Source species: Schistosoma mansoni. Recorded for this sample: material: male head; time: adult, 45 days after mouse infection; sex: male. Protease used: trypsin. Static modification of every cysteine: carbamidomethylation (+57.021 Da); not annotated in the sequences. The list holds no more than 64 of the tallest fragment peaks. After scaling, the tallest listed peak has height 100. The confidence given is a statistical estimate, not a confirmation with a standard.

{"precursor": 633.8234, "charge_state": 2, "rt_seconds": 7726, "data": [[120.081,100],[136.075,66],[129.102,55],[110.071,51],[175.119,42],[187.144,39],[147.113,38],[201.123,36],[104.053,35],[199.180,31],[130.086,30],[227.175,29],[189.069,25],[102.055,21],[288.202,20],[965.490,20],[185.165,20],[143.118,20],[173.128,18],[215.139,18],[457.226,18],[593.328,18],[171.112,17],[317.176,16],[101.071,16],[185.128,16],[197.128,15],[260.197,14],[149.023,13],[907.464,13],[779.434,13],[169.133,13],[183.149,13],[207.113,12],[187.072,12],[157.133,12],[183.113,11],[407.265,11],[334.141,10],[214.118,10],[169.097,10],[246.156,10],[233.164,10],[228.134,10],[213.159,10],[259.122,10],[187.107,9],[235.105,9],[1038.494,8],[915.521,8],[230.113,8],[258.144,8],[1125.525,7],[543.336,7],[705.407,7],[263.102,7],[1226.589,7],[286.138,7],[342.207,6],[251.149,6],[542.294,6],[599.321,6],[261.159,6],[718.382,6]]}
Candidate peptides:
- MGLGESVGEFLK 0.99
PTMs: none | Chemical formula: C56H91N13O18S | Mass error: -0.3 ppm | Share of listed intensity explained: 35% | Bond coverage: 7 of 11 | Organism: Schistosoma mansoni | Measured neutral mass: 1265.632 Da | Residues whose order the peaks leave open: M1-G2, G4-E5, S6-V7, G8-E9
Peak labels:
immonium F 120.081
y1-H2O 129.102
y1 147.113
immonium M 104.053
y1-NH3 130.086
b2 189.069
immonium E 102.055
y9 965.490
y5 593.328
y2 260.197
y7 779.434
y3 407.265
internal GEF 334.141
internal GLG 228.134
internal VGE 286.138